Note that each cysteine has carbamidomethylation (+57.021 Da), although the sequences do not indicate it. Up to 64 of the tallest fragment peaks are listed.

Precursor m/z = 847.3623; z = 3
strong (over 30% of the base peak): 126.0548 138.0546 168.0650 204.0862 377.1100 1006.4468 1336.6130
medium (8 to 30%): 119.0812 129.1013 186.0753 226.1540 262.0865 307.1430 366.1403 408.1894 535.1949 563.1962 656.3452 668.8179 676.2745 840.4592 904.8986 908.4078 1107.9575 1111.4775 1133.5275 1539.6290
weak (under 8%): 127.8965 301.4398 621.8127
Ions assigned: 307.1430: y2, 408.1894: y3, 908.4078: y8, 1133.5275: y10, 262.0865: b2, 377.1100: b3, 563.1962: b4, 676.2745: b5, 129.1013: y1-H2O, 535.1949: a4, 138.0546: HexNAc fragment oxonium, 168.0650: HexNAc-2H2O oxonium, 186.0753: HexNAc-H2O oxonium, 204.0862: HexNAc oxonium, 366.1403: HexHexNAc oxonium, 904.8986: Y0^2, 1006.4468: Y1^2, 226.1540: internal-PK
Peptide matches: {"TCDWLPKPN[Glycan:HexNAc2Hex2]MSATCK picked at isotope +1": "90%"}
Molecular formula: C104H167N23O44S3; Bonds covered: 7 of 14; Measured neutral mass: 2539.065 Da (M+1 peak); Residues the ladder does not order: T1-C2, P6-K7, P8-A12, C14-K15

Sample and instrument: Taxon: Sus scrofa domesticus. Protease used: trypsin. Mass spectrometer Q Exactive HF, fragmentation HCD.